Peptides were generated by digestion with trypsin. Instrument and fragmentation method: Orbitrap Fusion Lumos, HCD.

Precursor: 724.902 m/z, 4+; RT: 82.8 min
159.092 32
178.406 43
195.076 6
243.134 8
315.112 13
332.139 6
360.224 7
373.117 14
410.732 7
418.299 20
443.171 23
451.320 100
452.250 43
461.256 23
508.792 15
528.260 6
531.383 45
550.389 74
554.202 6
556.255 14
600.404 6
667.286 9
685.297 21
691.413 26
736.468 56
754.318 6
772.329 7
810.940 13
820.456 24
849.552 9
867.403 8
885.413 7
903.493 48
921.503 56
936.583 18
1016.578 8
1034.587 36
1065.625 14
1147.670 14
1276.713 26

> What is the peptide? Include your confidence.
- [TMTpro]-LLC[Carbamidomethyl]ETLLEPGC[Carbamidomethyl]QLESLWVK[TMTpro], probability 99%

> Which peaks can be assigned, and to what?
imm(W) (159.092), LE internal (243.134), PGC[Carbamidomethyl] internal (315.112), y3-NH3^2 (360.224), b1 (418.299), PGC[Carbamidomethyl]Q internal (443.171), y1 (451.320), b2 (531.383), y2 (550.389), PGC[Carbamidomethyl]QL internal (556.255), PGC[Carbamidomethyl]QLE internal (685.297), b3 (691.413), y3 (736.468), y11^2 (810.940), b4 (820.456), y4 (849.552), b5-H2O (903.493), b5 (921.503), y5 (936.583), b6-H2O (1016.578), b6 (1034.587), y6 (1065.625), b7 (1147.670), b8 (1276.713)

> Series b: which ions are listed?
b1, b2, b3, b4, b5, b6, b7 and b8.

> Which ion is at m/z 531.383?
The m/z 531.383 peak is b2, meaning the first 2 residues (LL), charge 1+.